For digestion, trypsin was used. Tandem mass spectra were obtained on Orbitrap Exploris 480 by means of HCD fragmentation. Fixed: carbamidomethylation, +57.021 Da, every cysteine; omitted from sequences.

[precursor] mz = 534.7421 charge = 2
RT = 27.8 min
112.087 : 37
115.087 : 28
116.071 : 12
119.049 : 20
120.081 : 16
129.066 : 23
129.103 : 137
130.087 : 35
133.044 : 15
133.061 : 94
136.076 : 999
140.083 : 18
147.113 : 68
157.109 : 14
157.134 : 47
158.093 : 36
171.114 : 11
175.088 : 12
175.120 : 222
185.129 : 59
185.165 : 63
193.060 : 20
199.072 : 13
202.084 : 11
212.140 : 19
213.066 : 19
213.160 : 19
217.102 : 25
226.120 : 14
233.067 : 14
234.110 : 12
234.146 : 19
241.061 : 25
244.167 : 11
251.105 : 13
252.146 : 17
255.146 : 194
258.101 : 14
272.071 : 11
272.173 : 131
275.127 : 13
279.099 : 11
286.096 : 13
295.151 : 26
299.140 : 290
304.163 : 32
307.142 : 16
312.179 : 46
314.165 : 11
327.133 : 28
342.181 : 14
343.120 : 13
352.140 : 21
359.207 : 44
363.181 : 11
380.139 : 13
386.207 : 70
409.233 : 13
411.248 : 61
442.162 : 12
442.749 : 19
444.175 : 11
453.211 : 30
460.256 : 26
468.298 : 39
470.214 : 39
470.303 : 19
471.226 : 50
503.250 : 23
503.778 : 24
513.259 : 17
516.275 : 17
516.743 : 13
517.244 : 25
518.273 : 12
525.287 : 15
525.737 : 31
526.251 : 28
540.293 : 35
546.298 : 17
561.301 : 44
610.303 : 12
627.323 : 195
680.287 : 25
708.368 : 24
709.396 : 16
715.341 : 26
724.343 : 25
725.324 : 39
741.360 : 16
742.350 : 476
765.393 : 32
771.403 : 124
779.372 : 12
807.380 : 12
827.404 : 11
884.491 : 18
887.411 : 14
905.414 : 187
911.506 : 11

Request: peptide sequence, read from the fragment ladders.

Neutral mass 1067.470 Da (precursor m/z 534.7421, 2+).

y series, read from the C-terminus, beginning at water plus a proton (19.018):
y1 175.120: +156.102 = R
y2 312.179: +137.059 = H
y3 411.248: +99.069 = V
y4 540.293: +129.045 = E
y5 627.323: +87.030 = S
y6 742.350: +115.027 = maybe D
y7 905.414: +163.064 = Y
Spacing between the final y ion and MH+: 163.06 = Y

b series, reading in from the N-terminus, initial value a proton (1.007):
b2 327.133: +326.126 = maybe Y + Y
b3 442.162: +115.029 = maybe D

So far the sequence reads YY<gap 115.029>SEVHR, with masses in place of the unread parts.

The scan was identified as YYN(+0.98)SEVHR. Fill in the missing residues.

115.029 = N(+0.98) (calculated 115.027)
Peptide mass: 1067.467 Da (calculated).

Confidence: very high, 99%
Peaks accounted for:
imm(Y): 136.076
y6: 742.350
a2: 299.140
y1: 175.120
y5: 627.323
y7: 905.414
y3: 411.248
y2: 312.179
y6-NH3: 725.324
imm(R-NH3): 112.087
y1-NH3: 158.093
y4: 540.293
precursor-H2O++: 525.737
y7++: 453.211
b2: 327.133
y2-NH3: 295.151
y6-H2O: 724.343
y1-H2O: 157.109
y7-H2O: 887.411
internal YN(+0.98)-CO: 251.105
b3: 442.162
internal YN(+0.98): 279.099
y5++: 314.165